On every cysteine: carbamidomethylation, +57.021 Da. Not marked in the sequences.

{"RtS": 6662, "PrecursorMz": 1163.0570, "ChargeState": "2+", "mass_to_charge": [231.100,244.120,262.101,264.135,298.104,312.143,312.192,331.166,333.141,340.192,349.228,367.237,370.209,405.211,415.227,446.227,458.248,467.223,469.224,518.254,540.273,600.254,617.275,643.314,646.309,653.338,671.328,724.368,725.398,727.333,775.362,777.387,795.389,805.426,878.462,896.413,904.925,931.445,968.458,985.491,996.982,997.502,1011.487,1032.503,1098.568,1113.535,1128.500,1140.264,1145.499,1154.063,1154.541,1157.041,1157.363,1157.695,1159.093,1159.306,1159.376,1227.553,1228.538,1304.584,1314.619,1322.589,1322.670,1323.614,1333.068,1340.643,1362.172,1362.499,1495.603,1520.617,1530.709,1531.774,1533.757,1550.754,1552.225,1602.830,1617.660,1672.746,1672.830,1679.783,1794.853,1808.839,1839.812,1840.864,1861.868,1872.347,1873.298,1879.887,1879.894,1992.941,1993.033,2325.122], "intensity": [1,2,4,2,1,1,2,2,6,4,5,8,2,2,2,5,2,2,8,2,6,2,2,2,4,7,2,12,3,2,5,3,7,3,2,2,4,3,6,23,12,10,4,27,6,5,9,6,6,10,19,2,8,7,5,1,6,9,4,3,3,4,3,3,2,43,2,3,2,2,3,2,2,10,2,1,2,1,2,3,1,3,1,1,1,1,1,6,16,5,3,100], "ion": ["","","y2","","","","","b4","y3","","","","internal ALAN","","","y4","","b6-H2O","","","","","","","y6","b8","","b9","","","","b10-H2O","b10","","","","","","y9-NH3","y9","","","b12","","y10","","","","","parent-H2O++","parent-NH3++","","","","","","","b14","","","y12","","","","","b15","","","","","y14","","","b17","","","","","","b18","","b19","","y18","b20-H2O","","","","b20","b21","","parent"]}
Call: VSSGPGPAAATDTDLPIEEALANE (confidence 0.99)
Modified residues: none
Calculated monoisotopic mass: 2324.1020 Da
Share of listed intensity explained: 57%
Backbone bonds with an ion: 14 of 23
Measured neutral mass: 2324.099 Da

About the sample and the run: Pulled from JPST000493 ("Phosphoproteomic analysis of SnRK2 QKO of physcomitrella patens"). Enzyme used for proteolysis: trypsin. Acquisition was done on TripleTOF 5600.